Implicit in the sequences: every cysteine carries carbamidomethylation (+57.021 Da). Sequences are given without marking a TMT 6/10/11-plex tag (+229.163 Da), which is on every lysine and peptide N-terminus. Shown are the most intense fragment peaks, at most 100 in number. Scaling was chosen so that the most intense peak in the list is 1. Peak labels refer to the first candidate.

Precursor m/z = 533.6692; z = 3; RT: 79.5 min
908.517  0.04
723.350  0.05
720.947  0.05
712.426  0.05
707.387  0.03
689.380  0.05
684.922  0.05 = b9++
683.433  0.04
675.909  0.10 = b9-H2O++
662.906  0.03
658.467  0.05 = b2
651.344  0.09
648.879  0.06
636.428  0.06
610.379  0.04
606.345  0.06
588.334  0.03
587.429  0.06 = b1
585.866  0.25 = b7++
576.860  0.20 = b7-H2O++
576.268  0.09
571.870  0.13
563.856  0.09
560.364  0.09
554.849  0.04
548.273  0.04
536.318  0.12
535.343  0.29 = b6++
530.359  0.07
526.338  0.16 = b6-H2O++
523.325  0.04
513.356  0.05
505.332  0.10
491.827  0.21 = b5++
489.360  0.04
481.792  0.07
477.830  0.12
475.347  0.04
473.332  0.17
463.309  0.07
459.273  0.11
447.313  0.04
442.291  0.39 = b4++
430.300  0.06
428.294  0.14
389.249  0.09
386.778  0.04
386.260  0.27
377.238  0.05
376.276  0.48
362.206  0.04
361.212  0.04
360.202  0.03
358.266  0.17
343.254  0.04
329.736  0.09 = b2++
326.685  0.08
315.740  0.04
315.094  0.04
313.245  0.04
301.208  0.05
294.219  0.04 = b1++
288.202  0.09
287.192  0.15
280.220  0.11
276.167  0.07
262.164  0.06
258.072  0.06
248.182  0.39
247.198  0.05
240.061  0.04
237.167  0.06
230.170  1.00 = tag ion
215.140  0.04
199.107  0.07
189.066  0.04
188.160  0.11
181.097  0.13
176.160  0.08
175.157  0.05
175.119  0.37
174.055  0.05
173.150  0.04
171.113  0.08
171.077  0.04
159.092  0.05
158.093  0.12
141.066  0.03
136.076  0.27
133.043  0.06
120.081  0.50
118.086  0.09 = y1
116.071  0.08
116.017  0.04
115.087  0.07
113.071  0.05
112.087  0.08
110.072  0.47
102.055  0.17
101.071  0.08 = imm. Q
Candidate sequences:
1) KAPQVSTPTLV | very strong
PTMs: only the fixed ones
Precursor error: +3.0 ppm
Bonds covered: 8 of 10
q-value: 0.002
From protein: Albumin (ALB, P49822)
Protein positions: 438-448
Protein's organism: Canis lupus
Observed mass: 1597.986 Da
Termini: one end was not made by the enzyme

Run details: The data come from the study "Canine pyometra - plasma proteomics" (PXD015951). The biological source of the sample is Canis lupus familiaris. Experimental condition: material: blood plasma. The digesting enzyme was trypsin. Spectra from Q Exactive Plus.